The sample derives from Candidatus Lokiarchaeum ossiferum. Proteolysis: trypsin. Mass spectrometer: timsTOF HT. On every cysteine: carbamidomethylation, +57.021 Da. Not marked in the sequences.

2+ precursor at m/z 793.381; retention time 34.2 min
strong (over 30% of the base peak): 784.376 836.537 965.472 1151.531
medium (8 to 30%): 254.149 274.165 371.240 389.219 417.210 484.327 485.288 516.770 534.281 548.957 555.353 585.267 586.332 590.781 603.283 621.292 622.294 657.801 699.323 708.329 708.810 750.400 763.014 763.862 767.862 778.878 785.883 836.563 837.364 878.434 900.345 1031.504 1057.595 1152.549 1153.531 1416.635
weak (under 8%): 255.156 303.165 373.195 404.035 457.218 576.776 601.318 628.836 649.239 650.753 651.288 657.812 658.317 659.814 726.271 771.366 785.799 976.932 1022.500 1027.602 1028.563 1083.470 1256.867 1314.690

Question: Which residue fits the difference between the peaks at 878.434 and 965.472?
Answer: The gap amounts to 87.038; the matching residue is serine (S) at residue mass 87.032.

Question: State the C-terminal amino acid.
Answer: Arginine, i.e. R.

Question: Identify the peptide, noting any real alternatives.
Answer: GLTYGESEYTNPVR - 0.99

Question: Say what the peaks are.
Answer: 371.240 y3+, 485.288 y4+, 586.332 y5+, 878.434 y7+, 965.472 y8+, 1151.531 y10+, 657.801 y11++, 621.292 b6+, 708.329 b7+, 837.364 b8+, 699.323 y12-H2O++, 254.149 b3-H2O+, 417.210 b4-H2O+, 603.283 b6-H2O+, 1083.470 b10-H2O+, 784.376 prec-H2O++

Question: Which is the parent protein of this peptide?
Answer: DUF1667 domain-containing protein (NEF87_004177, A0ABY6HYE8), residues 41 to 54.

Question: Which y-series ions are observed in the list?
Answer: y3, y4, y5, y7, y8, y10 and y11.